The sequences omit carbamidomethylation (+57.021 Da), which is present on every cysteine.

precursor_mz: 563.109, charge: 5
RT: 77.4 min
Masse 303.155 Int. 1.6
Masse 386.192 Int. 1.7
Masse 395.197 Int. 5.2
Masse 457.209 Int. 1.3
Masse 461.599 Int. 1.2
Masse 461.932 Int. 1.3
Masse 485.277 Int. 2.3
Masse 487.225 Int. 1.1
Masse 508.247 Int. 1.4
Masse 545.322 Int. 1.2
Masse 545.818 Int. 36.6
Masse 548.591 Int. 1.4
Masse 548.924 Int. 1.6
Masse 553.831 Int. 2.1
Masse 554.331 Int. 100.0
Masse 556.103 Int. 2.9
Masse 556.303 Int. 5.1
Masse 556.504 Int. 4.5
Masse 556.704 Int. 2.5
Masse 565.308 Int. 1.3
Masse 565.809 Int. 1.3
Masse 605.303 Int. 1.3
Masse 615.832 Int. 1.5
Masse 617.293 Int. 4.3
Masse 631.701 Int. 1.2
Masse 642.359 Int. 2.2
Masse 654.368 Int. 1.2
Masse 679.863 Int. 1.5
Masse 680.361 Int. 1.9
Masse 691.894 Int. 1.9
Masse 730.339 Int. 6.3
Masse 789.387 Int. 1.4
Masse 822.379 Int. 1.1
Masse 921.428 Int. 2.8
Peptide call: LAGVREVKDMAIVAQTGLGAARSHVVY
Posterior probability: 60%
Ion assignments:
565.308 → y11 2+
615.832 → y12 2+
679.863 → y13 2+
642.359 → b12 2+
691.894 → b13 2+
461.599 → b13 3+
485.277 → b14 3+
556.303 → y11-H2O 2+
461.932 → b13 3+ 13C
565.809 → y11 2+ 13C
680.361 → y13 2+ 13C

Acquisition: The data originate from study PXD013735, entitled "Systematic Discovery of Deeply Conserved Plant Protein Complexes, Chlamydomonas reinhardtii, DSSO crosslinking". Organism of origin: Chlamydomonas reinhardtii. Sample details: run type: fraction series; strain: UTEX 90; material: whole-cell native extract; treatment: DSSO crosslinking (0.5 mM, 1 hour); extract: size exclusion chromatography fraction of native extract; fraction: SEC fraction 19. Proteins were subjected to digestion with chymotrypsin. Fragmentation: CID; instrument: Orbitrap Fusion Lumos.